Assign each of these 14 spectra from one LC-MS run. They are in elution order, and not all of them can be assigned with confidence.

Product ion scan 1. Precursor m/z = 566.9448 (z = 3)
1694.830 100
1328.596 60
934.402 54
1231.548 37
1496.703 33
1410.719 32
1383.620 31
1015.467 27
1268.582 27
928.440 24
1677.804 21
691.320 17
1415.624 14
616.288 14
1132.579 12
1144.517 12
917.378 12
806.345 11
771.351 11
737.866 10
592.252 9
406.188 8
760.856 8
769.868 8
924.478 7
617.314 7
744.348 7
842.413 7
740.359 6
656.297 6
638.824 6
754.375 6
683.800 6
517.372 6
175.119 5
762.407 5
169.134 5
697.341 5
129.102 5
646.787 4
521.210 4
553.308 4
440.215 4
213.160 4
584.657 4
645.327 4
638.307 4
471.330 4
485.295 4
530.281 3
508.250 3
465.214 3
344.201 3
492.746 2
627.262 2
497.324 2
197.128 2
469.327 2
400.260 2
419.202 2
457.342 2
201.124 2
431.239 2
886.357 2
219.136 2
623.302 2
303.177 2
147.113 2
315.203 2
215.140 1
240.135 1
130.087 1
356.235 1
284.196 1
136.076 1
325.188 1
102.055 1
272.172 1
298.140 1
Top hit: IVASPSESSSHWQQR
Posterior probability: 0.99
Precursor error: +0.2 ppm | Intensity explained: 30% | Cleavages seen: 12 of 14 | Source protein: Sulfite oxidase (CHLRE_04g217929v5, A8JEP4) | Location: 434-448 | Residues the ladder does not order: I1-V2
Assignments: 1328.60 y11, 1231.55 y10, 1015.47 y8, 1268.58 b12, 928.44 y7, 1415.62 y12, 1144.52 y9, 617.31 y4, 656.30 y11-NH3 2+, 754.38 y5, 175.12 y1, 213.16 b2, 431.24 y3, 303.18 y2, 284.20 b3, 102.06 Imm-E

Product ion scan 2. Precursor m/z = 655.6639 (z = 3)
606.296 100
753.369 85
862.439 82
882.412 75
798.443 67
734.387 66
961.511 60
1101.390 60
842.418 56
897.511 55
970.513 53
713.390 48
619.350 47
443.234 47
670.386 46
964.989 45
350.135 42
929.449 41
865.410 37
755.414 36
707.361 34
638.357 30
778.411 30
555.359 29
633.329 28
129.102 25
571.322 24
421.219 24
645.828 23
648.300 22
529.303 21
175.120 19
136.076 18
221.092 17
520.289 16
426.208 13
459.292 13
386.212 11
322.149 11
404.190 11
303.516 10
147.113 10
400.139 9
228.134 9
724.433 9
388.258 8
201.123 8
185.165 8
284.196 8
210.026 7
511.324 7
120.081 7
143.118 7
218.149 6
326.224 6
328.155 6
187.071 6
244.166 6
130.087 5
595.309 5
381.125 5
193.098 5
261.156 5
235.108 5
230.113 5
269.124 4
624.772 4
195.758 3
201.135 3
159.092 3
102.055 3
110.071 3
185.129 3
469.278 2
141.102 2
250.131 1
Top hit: TAAKQAPASSGIEFYGPNR
Posterior probability: 0.90
Precursor error: -2.7 ppm | Intensity explained: 26% | Cleavages seen: 8 of 18 | Source protein: Chlorophyll a-b binding protein, chloroplastic (LhcII-1.3, Q93WL4) | Location: 27-45 | Residues the ladder does not order: T1-A6, P7-G11, P17-N18
Assignments: 606.30 y5, 753.37 y6, 882.41 y7, 970.51 b11, 443.23 y4, 571.32 b6, 175.12 y1, 136.08 Imm-Y, 426.21 y4-NH3, 386.21 y3, 120.08 Imm-F, 269.12 internal GPN, 102.06 Imm-E
Another precursor seems to contribute: YGEVQDVVVM[Oxidation]R (2+, m/z 655.83): 221.09 b2, 350.14 b3, 520.29 y4, 734.39 y6, 961.51 y8

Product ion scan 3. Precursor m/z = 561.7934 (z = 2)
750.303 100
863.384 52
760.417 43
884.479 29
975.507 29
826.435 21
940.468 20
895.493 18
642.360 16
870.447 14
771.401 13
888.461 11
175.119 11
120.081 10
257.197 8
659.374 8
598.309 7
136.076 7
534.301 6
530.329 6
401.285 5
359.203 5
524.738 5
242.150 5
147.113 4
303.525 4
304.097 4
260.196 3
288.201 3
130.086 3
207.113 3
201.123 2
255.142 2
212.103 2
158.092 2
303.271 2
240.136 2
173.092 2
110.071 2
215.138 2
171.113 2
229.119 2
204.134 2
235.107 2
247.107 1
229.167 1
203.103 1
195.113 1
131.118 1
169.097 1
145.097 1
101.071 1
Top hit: FSQTEELLR
Posterior probability: 0.99
Precursor error: +0.5 ppm | Intensity explained: 24% | Cleavages seen: 8 of 8 | Source protein: Uncharacterized protein (CHLRE_03g146487v5, A8J2W2) | Location: 104-112 | Residues the ladder does not order: none
Assignments: 760.42 y6, 975.51 y8, 175.12 y1, 120.08 Imm-F, 659.37 y5, 530.33 y4, 401.29 y3, 288.20 y2, 207.11 a2, 158.09 y1-NH3, 235.11 b2, 101.07 Imm-Q

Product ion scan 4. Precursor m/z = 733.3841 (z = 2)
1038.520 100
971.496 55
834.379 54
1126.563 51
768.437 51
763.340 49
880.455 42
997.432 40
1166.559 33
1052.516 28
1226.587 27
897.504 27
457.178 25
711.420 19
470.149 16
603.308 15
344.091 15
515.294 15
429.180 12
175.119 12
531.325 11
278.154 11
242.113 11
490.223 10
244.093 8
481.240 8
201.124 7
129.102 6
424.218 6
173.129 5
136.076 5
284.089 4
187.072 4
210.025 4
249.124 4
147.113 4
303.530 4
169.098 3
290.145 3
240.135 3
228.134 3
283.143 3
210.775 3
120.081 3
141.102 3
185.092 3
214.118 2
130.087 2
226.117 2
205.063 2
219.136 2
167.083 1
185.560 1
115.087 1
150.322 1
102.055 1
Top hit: SLVQGTGYEVVSAR
Posterior probability: 0.60
Assignments: 1038.52 y10, 880.46 y8, 175.12 y1, 531.33 y5, 201.12 b2, 173.13 a2, 136.08 Imm-Y, 102.06 Imm-E

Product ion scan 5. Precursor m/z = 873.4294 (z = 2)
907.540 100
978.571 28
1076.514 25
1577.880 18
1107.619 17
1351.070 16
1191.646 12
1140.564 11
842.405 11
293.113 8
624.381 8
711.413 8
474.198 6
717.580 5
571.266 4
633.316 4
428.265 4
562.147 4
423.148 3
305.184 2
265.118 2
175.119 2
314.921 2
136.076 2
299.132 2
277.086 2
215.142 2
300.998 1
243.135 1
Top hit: EGASFM[Oxidation]EAPVSPVGPVR
Posterior probability: 0.90
Precursor error: -0.7 ppm | Intensity explained: 56% | Cleavages seen: 7 of 16 | Residues the ladder does not order: E1-M6, P9-V10, P12-V13, G14-V16
Assignments: 907.54 y9, 978.57 y10, 1107.62 y11, 624.38 y6, 711.41 y7, 474.20 b5-H2O, 428.27 y4, 175.12 y1, 277.09 internal M[Oxidation]E

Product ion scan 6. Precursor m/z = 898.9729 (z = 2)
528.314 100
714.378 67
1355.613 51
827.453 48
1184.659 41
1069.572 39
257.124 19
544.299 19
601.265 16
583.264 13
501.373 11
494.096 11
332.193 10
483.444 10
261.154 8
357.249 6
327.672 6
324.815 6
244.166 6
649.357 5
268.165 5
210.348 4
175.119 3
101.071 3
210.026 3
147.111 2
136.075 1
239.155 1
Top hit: GAQLTQEELLGEPVAGGK
Posterior probability: 0.90
Precursor error: -0.2 ppm | Intensity explained: 58% | Cleavages seen: 8 of 17 | Source protein: YdbS-like PH domain-containing protein (CHLRE_08g358540v5, A0A2K3DG80) | Location: 223-240 | Residues the ladder does not order: G1-Q3, L4-E7, E8-L9, G11-E12, P13-V14
Assignments: 528.31 y6, 714.38 y8, 827.45 y9, 1069.57 y11, 257.12 b3, 332.19 y4, 261.15 y3, 268.17 internal PVA, 101.07 a2, 147.11 y1

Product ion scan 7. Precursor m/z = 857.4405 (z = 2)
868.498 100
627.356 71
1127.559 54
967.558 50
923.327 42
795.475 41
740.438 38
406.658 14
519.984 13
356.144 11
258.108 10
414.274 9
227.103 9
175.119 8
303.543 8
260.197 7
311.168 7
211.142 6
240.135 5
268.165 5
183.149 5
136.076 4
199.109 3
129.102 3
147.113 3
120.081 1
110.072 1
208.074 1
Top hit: IPEEDYVQLPANGLR
Posterior probability: 0.90
Precursor error: -4.0 ppm | Intensity explained: 58% | Cleavages seen: 6 of 14 | Source protein: peptidylprolyl isomerase (CHLRE_10g466850v5, A0A2K3DCA6) | Location: 20-34 | Residues the ladder does not order: I1-P2, E3-Y6, P10-L14
Assignments: 868.50 y8, 627.36 y6, 967.56 y9, 740.44 y7, 356.14 internal PEE, 227.10 internal PE, 175.12 y1, 211.14 b2, 183.15 a2, 136.08 Imm-Y, 199.11 internal PE-CO

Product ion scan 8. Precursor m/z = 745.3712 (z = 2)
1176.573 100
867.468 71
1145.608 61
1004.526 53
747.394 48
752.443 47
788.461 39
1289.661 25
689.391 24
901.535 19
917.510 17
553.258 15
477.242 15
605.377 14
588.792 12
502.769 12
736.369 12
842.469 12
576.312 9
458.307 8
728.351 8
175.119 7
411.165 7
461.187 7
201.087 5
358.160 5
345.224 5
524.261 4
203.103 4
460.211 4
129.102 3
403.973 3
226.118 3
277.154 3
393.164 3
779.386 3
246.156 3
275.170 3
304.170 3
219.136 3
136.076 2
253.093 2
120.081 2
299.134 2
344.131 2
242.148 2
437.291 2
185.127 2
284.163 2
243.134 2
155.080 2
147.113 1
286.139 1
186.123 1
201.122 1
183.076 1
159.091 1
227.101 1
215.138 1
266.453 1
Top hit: EAIGDHDFFLVAR
Posterior probability: 0.90
Precursor error: -5.6 ppm | Intensity explained: 53% | Cleavages seen: 10 of 12 | Source protein: Uncharacterized protein (CHLRE_03g200250v5, A8IXQ5) | Location: 179-191 | Residues the ladder does not order: E1-A2, G4-D5
Assignments: 1176.57 y10, 867.47 y7, 1004.53 y8, 752.44 y6, 1289.66 y11, 605.38 y5, 588.79 y10 2+, 502.77 y8 2+, 736.37 precursor-H2O 2+, 458.31 y4, 175.12 y1, 201.09 b2, 345.22 y3, 246.16 y2, 253.09 internal DH, 120.08 Imm-F, 242.15 internal AIG, 185.13 internal AI, 286.14 internal IGD, 183.08 b2-H2O
Another precursor seems to contribute: TEIDEIVLVGGSTR (2+, m/z 744.90): 477.24 y5, 576.31 y6, 689.39 y7, 788.46 y8, 1145.61 y11

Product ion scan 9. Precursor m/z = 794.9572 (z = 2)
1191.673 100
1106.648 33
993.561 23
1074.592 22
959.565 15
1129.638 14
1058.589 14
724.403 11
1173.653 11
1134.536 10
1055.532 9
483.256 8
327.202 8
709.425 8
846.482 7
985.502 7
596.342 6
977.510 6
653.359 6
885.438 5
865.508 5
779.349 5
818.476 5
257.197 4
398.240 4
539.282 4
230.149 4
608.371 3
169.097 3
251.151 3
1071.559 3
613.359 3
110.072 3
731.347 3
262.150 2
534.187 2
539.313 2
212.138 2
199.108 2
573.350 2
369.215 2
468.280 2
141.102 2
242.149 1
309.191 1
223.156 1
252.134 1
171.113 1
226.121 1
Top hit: APTKPTGIVAGLHLDV
Posterior probability: 0.90
Precursor error: +0.9 ppm | Intensity explained: 62% | Cleavages seen: 7 of 15 | Source protein: Uncharacterized protein (CHLRE_01g002500v5, A0A2K3E4T1) | Location: 228-243 | Residues the ladder does not order: A1-P2, T3-K4, P5-T6, I8-V9, A10-G11, H13-V16
Assignments: 1191.67 y12, 1106.65 b12, 993.56 b11, 724.40 y7, 1173.65 y12-H2O, 483.26 y4, 327.20 internal PTK, 596.34 b6, 653.36 b7, 865.51 b9, 398.24 b4, 230.15 internal TK, 169.10 b2, 251.15 internal LH, 613.36 b13-H2O 2+, 110.07 Imm-H, 212.14 internal TK-H2O, 199.11 internal PT, 369.22 internal PTGI, 468.28 internal PTGIV, 141.10 a2, 242.15 a3, 309.19 internal PTK-H2O, 223.16 internal LH-CO, 252.13 b3-H2O, 171.11 internal GI

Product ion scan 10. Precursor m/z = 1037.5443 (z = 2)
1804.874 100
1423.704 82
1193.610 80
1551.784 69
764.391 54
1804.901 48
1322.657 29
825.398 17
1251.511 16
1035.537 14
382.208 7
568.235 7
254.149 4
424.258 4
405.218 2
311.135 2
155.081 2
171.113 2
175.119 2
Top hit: VAVPGVQTEGTSALPELYSR
Posterior probability: 0.99
Precursor error: -0.1 ppm | Intensity explained: 61% | Cleavages seen: 9 of 19 | Source protein: Uncharacterized protein (CHLRE_16g696000v5, A0A2K3CS95) | Location: 1252-1271 | Residues the ladder does not order: V1-A2, P4-G5, V6-Q7, G10-T11, S12-L14, P15-S19
Assignments: 1423.70 y13, 1193.61 y11, 764.39 y6, 1804.90 y17, 1322.66 y12, 1035.54 y9, 382.21 internal PGVQ, 254.15 internal VPG, 424.26 b5, 155.08 internal PG, 171.11 b2, 175.12 y1

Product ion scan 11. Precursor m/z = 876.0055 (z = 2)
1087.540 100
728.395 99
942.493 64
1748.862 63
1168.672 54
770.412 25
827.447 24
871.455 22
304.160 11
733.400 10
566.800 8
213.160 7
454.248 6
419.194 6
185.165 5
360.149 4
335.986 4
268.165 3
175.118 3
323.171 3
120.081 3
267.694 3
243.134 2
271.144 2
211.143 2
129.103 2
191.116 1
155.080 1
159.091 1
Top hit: AGIELVLLATPTTPQAR
Posterior probability: 0.90
Precursor error: -1.4 ppm | Intensity explained: 32% | Cleavages seen: 5 of 16 | Source protein: Uncharacterized protein (CHLRE_12g528700v5, A0A2K3D4M6) | Location: 176-192 | Residues the ladder does not order: A1-V6, P11-A16
Assignments: 942.49 y9, 1168.67 y11, 770.41 y7, 871.46 y8, 454.25 y4-NH3, 175.12 y1

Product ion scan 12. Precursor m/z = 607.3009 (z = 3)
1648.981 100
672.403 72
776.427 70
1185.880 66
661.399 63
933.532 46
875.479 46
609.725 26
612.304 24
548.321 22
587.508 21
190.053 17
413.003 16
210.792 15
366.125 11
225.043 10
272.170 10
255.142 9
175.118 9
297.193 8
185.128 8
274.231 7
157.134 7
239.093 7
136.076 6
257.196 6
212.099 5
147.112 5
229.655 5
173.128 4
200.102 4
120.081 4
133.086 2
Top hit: [Acetyl]-M[Oxidation]INDEGQVVDLYIPR
Posterior probability: 0.90
Precursor error: -0.7 ppm | Intensity explained: 28% | Cleavages seen: 6 of 14 | Source protein: 40S ribosomal protein S21 (CHLRE_03g203450v5, A8IXG3) | Location: 1-15 | Residues the ladder does not order: I2-V9, Y12-I13
Assignments: 776.43 y6, 661.40 y5, 548.32 y4, 190.05 b1, 272.17 y2, 255.14 y2-NH3, 175.12 y1, 136.08 Imm-Y

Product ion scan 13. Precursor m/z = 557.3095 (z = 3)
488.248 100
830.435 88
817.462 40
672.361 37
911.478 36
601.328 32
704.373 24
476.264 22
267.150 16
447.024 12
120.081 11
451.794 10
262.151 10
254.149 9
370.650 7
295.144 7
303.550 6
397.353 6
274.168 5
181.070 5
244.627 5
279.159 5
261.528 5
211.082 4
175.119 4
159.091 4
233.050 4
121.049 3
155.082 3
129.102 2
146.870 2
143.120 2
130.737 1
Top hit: ASLIEQVVGTALPESR
Posterior probability: 0.90
Precursor error: +1.2 ppm | Intensity explained: 54% | Cleavages seen: 6 of 15 | Source protein: Clathrin heavy chain (CHLRE_02g101400v5, A0A2K3E2B8) | Location: 979-994 | Residues the ladder does not order: A1-V8, G9-T10, P13-E14
Assignments: 488.25 y4, 830.44 y8, 672.36 y6, 601.33 y5, 262.15 y2, 254.15 b3-H2O, 244.63 y4 2+, 175.12 y1

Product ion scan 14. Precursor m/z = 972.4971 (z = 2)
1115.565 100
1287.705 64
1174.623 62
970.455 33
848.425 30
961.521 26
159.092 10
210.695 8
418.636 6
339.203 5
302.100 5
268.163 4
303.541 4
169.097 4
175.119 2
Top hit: DADGANLLNVINPYELGR
Posterior probability: 0.90
Precursor error: +2.5 ppm | Intensity explained: 45% | Cleavages seen: 5 of 17 | Source protein: NAD(P)-binding domain-containing protein (CHLRE_13g578650v5, A0A2K3D072) | Location: 83-100 | Residues the ladder does not order: D1-D3, G4-L7, N9-I11, N12-G17
Assignments: 1287.71 y11, 1174.62 y10, 848.43 y7, 302.10 b3, 175.12 y1

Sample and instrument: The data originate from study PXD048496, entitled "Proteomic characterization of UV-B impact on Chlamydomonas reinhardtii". The sample analysed here came from Chlamydomonas reinhardtii. Sample details: material: cells, membrane-enriched pellet; treatment: UV-B; time: 16 h; medium: High Salt Medium. For digestion, trypsin was used. MS/MS acquired on Q Exactive HF.